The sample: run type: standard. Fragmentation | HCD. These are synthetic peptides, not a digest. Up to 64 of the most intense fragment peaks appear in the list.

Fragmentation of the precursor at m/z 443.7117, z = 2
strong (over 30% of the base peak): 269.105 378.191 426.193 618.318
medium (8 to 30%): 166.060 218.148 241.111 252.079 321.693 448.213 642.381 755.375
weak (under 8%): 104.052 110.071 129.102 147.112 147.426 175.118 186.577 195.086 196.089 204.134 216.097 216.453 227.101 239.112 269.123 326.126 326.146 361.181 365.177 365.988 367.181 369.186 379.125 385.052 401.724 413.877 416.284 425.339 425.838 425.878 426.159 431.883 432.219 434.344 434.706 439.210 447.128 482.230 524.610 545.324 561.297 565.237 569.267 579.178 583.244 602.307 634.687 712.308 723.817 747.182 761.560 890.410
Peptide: MHGLSGER (prob. 99%)
Modifications: none | Formula: C35H59N13O12S | Matched intensity: 59% | Cleavages seen: 6 of 7 | Measured neutral mass: 885.409 Da | Stretches of unproven order: G6-E7
Matched peaks: 175.118 -> y1 | 361.181 -> y3 | 448.213 -> y4 | 561.297 -> y5 | 618.318 -> y6 | 755.375 -> y7 | 378.191 -> y7 2+ | 269.105 -> b2 | 326.126 -> b3 | 439.210 -> b4 | 712.308 -> b7 | 216.097 -> y4-NH3 2+ | 369.186 -> y7-H2O 2+ | 241.111 -> a2 | 434.706 -> prec-H2O 2+ | 195.086 -> internal HG | 104.052 -> imm M | 110.071 -> imm H